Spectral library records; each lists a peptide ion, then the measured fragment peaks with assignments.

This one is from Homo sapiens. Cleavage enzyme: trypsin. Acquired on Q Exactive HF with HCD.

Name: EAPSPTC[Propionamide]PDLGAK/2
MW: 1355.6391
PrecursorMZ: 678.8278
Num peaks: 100
101.072 14
102.055 14 a1
110.072 44
120.081 47
129.103 100 y1-H2O
130.087 14 y1-NH3
136.076 26
147.059 6
147.113 32 y1
155.081 9
157.097 26
159.092 6
167.082 7
171.113 16
173.092 14 a2
173.128 7
175.119 29
183.076 5 b2-H2O
185.092 35
185.129 7
189.087 7
195.076 6
199.108 12
201.087 7 b2
201.124 6 y2-NH3
203.150 6
207.113 21
212.103 13
212.139 5
216.098 7
217.080 8
226.119 7
227.103 6
235.106 8
242.186 9
244.166 14
246.182 24
248.161 6
256.166 20
263.103 6
272.173 10
275.170 8 y3
285.158 11
288.203 11
310.176 17
324.127 9
334.141 7
341.146 9
361.210 9
369.255 7
385.211 6
388.254 15 y4
423.200 7
423.262 6
433.208 33
469.254 10
486.746 92 y9++
504.284 7
508.281 13
521.255 6 y10-H2O++
523.750 5
530.264 14 y10++
532.277 8
578.787 29 y11++
585.230 8
594.335 7
595.341 8
600.338 35 y6
615.378 8
621.828 12
634.316 6
656.359 6
660.352 8
661.307 8
667.294 7
669.354 8
669.839 7
670.370 7
712.360 6
754.432 9
774.383 26 y7
792.377 6
793.375 9
801.433 8
814.402 7
841.332 9
842.350 6
853.436 6
857.432 6 y8-H2O
875.428 18 y8
887.454 10
888.444 6
972.484 67 y9
1000.521 7
1016.530 9
1059.518 23 y10
1069.506 8
1095.556 5
1114.577 20
1156.574 11 y11
Match confidence: 90%